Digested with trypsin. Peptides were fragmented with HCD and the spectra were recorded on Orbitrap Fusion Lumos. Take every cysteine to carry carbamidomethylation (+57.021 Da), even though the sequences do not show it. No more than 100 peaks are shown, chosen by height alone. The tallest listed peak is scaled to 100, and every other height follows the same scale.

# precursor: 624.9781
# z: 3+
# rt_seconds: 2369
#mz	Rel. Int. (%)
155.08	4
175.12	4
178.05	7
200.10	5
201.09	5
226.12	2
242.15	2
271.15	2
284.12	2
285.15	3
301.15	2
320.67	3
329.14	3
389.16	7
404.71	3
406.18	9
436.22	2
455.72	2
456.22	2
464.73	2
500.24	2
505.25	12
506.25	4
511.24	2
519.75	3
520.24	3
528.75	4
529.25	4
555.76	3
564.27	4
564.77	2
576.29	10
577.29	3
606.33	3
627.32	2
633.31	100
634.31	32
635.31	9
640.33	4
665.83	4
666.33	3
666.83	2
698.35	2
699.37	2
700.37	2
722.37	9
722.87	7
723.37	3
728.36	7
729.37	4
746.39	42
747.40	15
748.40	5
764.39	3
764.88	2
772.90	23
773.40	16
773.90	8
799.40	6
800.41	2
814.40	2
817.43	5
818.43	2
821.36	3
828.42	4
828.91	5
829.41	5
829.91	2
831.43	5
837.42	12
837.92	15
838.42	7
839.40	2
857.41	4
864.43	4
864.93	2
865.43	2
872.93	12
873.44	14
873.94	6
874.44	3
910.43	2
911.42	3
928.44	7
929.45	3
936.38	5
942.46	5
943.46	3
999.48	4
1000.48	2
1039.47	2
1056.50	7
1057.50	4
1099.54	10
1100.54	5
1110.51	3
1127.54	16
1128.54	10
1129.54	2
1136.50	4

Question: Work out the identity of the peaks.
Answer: y1 = 175.12; b3 = 200.10; int. AE = 201.09; int. ALG = 242.15; a4 = 301.15; b4 = 329.14; y3-17 = 389.16; y3 = 406.18; y4 = 505.25; y4 13C = 506.25; b10-18^2 = 519.75; b10-17^2 = 520.24; b10^2 = 528.75; b10^2 13C = 529.25; b11-17^2 = 555.76; b11^2 = 564.27; b11^2 13C = 564.77; y5 = 576.29; y5 13C = 577.29; y6 = 633.31; y6 13C = 634.31; y6 13C2 = 635.31; y12^2 = 665.83; y12^2 13C = 666.33; y12^2 13C2 = 666.83; y13^2 = 722.37; y13^2 13C = 722.87; y13^2 13C2 = 723.37; y7 = 746.39; y7 13C = 747.40; y7 13C2 = 748.40; y14-17^2 = 764.39; y14-17^2 13C = 764.88; y14^2 = 772.90; y14^2 13C = 773.40; y14^2 13C2 = 773.90; y8 = 817.43; y8 13C = 818.43; b8 = 828.42; y15^2 = 837.42; y15^2 13C = 837.92; y15^2 13C2 = 838.42; y16-17^2 = 864.43; y16-17^2 13C = 864.93; y16-17^2 13C2 = 865.43; y16^2 = 872.93; y16^2 13C = 873.44; y16^2 13C2 = 873.94; y16^2 13C3 = 874.44; b9 = 942.46; b9 13C = 943.46; b10-17 = 1039.47; b10 = 1056.50; b10 13C = 1057.50; a11 = 1099.54; a11 13C = 1100.54; b11-17 = 1110.51; b11 = 1127.54; b11 13C = 1128.54; b11 13C2 = 1129.54

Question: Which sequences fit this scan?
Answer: GAAETIRENNALGAVCAR
Certainty: 0.99
Runners-up: nothing close

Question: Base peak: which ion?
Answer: Peak at m/z 633.31, assigned y6: the last 6 residues (GAVCAR), charge 1+.

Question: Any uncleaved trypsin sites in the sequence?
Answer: Count: 1. Location: after R7.